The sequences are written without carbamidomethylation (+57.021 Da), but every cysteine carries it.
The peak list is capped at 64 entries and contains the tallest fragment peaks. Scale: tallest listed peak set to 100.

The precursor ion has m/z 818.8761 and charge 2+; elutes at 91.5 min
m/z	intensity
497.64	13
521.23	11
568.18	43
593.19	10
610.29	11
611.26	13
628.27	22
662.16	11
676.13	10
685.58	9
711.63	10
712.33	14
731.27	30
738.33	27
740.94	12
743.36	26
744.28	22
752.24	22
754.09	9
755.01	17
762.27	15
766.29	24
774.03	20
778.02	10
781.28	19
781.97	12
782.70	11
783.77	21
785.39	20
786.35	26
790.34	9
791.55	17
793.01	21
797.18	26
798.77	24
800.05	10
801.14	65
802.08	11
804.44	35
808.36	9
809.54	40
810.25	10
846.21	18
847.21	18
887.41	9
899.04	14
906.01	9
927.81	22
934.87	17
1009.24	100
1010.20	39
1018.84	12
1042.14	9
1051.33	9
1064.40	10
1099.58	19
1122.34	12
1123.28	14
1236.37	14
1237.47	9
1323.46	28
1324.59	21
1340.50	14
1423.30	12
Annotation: 1009.24 [y7] | 568.18 [y4] | 809.54 [precursor-H2O++] | 1010.20 [y7 M+1] | 731.27 [y5] | 1323.46 [y10] | 628.27 [b6] | 1324.59 [y10 M+1] | 846.21 [y6] | 762.27 [y12++] | 1340.50 [b11] | 1236.37 [y9] | 611.26 [b6-NH3] | 1122.34 [y8] | 610.29 [b6-H2O] | 1237.47 [y9 M+1]
Sequence: ITVSNLYDYRDYD
Posterior probability: 50%
Not ruled out: ITVSNIYDYRDYD, probability 50%
Measured neutral mass: 1635.738 Da

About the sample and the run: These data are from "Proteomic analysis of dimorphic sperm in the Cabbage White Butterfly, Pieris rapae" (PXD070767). Sample: Pieris rapae rapae. Sample details: health: wild-caught adult male. The digest was prepared with trypsin. Instrument: Orbitrap Fusion Lumos, CID. The fragment scans are low resolution (about ±0.5 m/z).